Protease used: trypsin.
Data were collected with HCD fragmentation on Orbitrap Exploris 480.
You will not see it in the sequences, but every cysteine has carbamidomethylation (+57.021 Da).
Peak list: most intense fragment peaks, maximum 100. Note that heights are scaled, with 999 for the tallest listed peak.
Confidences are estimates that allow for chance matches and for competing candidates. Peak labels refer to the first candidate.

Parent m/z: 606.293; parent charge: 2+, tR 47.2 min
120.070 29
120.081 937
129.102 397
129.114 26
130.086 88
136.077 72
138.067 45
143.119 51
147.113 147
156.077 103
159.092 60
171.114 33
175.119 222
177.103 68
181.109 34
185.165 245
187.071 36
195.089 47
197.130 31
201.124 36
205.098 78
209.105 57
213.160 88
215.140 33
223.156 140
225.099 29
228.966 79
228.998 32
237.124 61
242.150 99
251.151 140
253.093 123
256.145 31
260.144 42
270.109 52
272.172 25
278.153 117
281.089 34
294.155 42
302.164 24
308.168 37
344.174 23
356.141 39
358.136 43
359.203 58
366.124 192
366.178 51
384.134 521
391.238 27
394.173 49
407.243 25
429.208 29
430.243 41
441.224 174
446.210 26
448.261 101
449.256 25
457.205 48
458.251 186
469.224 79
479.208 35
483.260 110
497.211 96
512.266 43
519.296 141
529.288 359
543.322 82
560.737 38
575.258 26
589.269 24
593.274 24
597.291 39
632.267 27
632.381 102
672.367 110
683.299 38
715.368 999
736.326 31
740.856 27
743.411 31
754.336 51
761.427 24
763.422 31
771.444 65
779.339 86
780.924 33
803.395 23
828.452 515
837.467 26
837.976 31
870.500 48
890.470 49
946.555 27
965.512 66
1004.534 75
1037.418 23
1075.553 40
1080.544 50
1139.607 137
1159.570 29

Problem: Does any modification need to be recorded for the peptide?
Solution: No modifications to list.

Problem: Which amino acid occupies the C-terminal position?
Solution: Residue: arginine (R).

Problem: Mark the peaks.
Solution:
y1 175.119
y3 458.251
y4 529.288
y5 715.368
y6 828.452
y7 965.512
y7 2+ 483.260
y8 1080.544
b3 384.134
b5 683.299
b6 754.336
y2-NH3 344.174
y3-NH3 441.224
y4-NH3 512.266
b3-H2O 366.124
b4-H2O 479.208
b6-H2O 736.326
a3 356.141
prec-H2O 2+ 597.291
int HL-CO 223.156
int DH-CO 225.099
int HL 251.151
int DH 253.093
int DHL 366.178
imm(R) 129.114
imm(W) 159.092

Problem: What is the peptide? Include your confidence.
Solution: MDHLWAPWR
Confidence: 0.99
Next best: none close

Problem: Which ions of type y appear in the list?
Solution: y1, y3, y4, y5, y6, y7 and y8.

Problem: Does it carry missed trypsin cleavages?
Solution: Missed sites: 0.

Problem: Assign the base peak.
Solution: The signal at m/z 715.368 corresponds to y5, namely the last 5 residues (WAPWR), charge 1+.

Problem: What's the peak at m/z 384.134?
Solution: Ion b3 is the peak at m/z 384.134: the first 3 residues (MDH), charge 1+.